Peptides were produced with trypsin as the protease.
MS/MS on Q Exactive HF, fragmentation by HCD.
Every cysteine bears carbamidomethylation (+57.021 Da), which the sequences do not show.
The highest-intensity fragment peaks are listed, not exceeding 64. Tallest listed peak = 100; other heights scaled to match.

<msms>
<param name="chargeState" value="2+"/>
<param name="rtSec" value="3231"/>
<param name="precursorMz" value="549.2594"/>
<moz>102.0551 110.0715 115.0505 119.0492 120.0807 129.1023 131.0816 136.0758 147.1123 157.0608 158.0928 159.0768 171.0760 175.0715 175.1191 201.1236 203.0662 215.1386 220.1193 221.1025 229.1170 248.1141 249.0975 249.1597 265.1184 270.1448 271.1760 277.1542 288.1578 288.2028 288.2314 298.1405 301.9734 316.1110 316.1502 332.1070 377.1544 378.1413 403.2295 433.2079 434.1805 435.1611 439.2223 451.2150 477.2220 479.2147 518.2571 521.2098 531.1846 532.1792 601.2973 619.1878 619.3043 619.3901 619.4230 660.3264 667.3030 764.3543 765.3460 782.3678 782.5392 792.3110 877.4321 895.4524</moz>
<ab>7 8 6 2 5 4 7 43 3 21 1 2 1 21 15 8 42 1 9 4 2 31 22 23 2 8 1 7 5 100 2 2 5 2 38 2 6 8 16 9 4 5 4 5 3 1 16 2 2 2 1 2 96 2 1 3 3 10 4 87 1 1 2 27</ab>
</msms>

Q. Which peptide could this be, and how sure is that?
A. SDLYTDDIR (prob. 99%)

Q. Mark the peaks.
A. [(136.0758, "imm Y"), (158.0928, "y1-NH3"), (175.0715, "a2"), (175.1191, "y1"), (201.1236, "internal DL-CO"), (203.0662, "b2"), (229.1170, "internal DL"), (249.1597, "internal LY-CO"), (265.1184, "internal YT"), (271.1760, "y2-NH3"), (277.1542, "internal LY"), (288.1578, "a3"), (288.2028, "y2"), (298.1405, "b3-H2O"), (316.1502, "b3"), (332.1070, "internal TDD"), (403.2295, "y3"), (439.2223, "y7-H2O++"), (451.2150, "a4"), (479.2147, "b4"), (518.2571, "y4"), (601.2973, "y5-H2O"), (619.3043, "y5"), (764.3543, "y6-H2O"), (765.3460, "y6-NH3"), (782.3678, "y6"), (792.3110, "b7-H2O"), (895.4524, "y7")]

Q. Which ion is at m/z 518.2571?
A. At m/z 518.2571 the ion is y4, which denotes the last 4 residues (DDIR), charge 1+.

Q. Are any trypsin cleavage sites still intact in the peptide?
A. No missed sites.

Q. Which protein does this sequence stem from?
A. Protein MOR1 (MOR1, Q94FN2), residues 1879 to 1887; it is shared, with other genes numbering 2.

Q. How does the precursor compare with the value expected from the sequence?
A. The calculated value is m/z 549.2591, and the resulting error is +0.5 ppm.